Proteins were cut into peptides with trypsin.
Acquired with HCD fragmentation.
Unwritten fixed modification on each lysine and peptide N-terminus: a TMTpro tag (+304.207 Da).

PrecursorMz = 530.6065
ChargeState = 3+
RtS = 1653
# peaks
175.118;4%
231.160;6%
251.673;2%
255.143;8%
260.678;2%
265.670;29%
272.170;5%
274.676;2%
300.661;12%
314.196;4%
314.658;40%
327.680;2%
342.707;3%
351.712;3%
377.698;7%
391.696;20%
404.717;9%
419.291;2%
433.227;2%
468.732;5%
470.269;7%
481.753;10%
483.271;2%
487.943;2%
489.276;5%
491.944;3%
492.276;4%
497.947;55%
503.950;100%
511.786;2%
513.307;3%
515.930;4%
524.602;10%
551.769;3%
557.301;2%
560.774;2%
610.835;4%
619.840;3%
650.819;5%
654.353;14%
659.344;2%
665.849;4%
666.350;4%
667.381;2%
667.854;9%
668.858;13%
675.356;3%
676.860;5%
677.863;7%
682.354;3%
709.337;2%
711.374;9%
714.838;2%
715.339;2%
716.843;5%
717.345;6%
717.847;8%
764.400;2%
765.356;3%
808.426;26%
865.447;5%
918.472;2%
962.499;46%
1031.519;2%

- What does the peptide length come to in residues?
  Residues: 12.

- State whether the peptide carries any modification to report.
  Yes, namely phosphorylation on S2.

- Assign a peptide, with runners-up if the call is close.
  RS[+79.9663]PGPGPSPTPR
Confidence: 99%

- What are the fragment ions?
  {"y(1)": 175.118, "y(2)": 272.170, "y(4)": 470.269, "y(5)": 557.301, "y(6)": 654.353, "y(6) 2+": 327.680, "y(7)": 711.374, "y(8)": 808.426, "y(8) 2+": 404.717, "y(9)": 865.447, "y(9) 2+": 433.227, "y(10)": 962.499, "y(10) 2+": 481.753, "b(1) 2+": 231.160, "b(2) 2+": 314.658, "b(4) 2+": 391.696, "b(6) 2+": 468.732, "b(8) 2+": 560.774, "y(2)-NH3": 255.143, "y(11)-H3PO4": 1031.519, "b(2)-H3PO4 2+": 265.670, "b(3)-H3PO4 2+": 314.196, "b(4)-NH3": 765.356, "b(4)-H3PO4 2+": 342.707, "b(8)-H3PO4 2+": 511.786, "b(8)-H2O 2+": 551.769, "b(10)-H3PO4 2+": 610.835, "b(10)-H2O 2+": 650.819, "parent-H3PO4 3+": 497.947, "parent-H2O 3+": 524.602}

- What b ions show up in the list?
  b1, b2, b4, b6 and b8.

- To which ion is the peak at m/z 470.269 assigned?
  The ion observed at m/z 470.269 is y(4). It represents the last 4 residues (PTPR), charge 1+.

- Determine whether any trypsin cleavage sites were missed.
  Yes: after R1 (1 in all).

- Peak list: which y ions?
  y1, y2, y4, y5, y6, y7, y8, y9 and y10.